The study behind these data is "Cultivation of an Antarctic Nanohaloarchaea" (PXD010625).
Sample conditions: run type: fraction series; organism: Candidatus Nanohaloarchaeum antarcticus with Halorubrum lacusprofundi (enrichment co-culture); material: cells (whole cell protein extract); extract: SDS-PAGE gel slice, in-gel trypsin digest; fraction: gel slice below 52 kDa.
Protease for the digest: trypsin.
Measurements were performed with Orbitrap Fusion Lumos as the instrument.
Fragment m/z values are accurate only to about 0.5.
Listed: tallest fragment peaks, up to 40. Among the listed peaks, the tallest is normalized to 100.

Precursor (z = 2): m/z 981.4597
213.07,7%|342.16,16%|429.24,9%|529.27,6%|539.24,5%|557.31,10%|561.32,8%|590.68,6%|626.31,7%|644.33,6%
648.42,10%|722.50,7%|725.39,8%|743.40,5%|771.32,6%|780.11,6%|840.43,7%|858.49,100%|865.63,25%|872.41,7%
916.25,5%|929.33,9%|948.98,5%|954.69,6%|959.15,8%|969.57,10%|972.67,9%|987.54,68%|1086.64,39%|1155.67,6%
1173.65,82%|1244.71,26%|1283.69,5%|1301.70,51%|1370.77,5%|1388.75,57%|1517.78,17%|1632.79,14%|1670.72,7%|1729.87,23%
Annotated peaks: 561.32 [y5], 648.42 [y6 +S], 858.49 [y8 +PL], 987.54 [y9 +E], 1086.64 [y10 +V], 1173.65 [y11 +S], 1244.71 [y12 +A], 1301.70 [y13 +G], 1388.75 [y14 +S], 1517.78 [y15 +E], 1632.79 [y16 +D], 1729.87 [y17 +P], 865.63 [y17^2], 916.25 [y18^2 +T], 743.40 [y7-18], 840.43 [y8-18], 969.57 [y9-18], 1155.67 [y11-18], 1283.69 [y13-18], 1370.77 [y14-18], 557.31 [b5-17], 644.33 [b6-17], 771.32 [b8-18], 1670.72 [b17-18], 972.67 [precursor-18^2]
Rank 1: MTPDESGASVEPLSGETVR [high, 99%]
Modifications: none; Formula: C80H132N22O33S; Theoretical neutral mass: 1960.9048 Da; Mass error: +0.0 ppm; Backbone bonds with an ion: 13 of 18; Measured neutral mass: 1960.905 Da; Order not shown by the fragments: P12-L13, G15-R19